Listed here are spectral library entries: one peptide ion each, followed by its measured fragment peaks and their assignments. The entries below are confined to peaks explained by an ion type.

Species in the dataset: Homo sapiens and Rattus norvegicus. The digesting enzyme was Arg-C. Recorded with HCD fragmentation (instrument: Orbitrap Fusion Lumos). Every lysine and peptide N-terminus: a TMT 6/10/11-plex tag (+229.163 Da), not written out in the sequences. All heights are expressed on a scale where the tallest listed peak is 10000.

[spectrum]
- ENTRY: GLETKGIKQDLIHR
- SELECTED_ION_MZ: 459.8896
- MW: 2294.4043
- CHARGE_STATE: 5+
# Mass  Abundance  ion
110.0707  2011  imm H
158.0916  729  y1-NH3
175.1191  4352  y1
230.1710  10000  cleaved tag
287.1936  1979  b1
295.1538  1124  y2-NH3
312.1803  3949  y2
372.2825  1630  a2
400.2793  4339  b2
425.2669  3745  y3
486.3274  639  internal-KQ
494.3224  1916  b5 2+
501.3295  747  a3
505.6728  1652  b8 3+
522.8351  4099  b6 2+
529.3290  2739  b3
538.3546  1744  y4
569.8583  1485  y7 2+
586.7043  3899  b10 3+
653.3871  1028  y5
654.9158  715  y9 2+
781.4449  748  y6
Chance of being right: 0.99

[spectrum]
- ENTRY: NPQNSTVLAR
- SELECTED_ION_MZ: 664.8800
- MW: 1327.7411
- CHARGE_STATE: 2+
# Mass  Abundance  ion
158.0907  876  y1-NH3
175.1168  5458  y1
229.1276  982  y2-NH3
230.1684  8500  cleaved tag
246.1561  881  y2
316.2160  4009  a1
340.1603  1902  internal-PQN
344.2119  10000  b1
359.2385  868  y3
559.3525  784  y5
569.3243  1565  b3
646.3790  1118  y6
656.3652  2736  parent-NH3 2+
683.3638  1256  b4
760.4356  1481  y7
770.4069  1034  b5
853.4350  1301  b6-H2O
871.4547  2909  b6
888.4860  862  y8
968.5316  889  y9-NH3
970.5141  2261  b7
985.5495  9990  y9
1083.6068  1144  b8
1154.6534  787  b9
Chance of being right: 0.99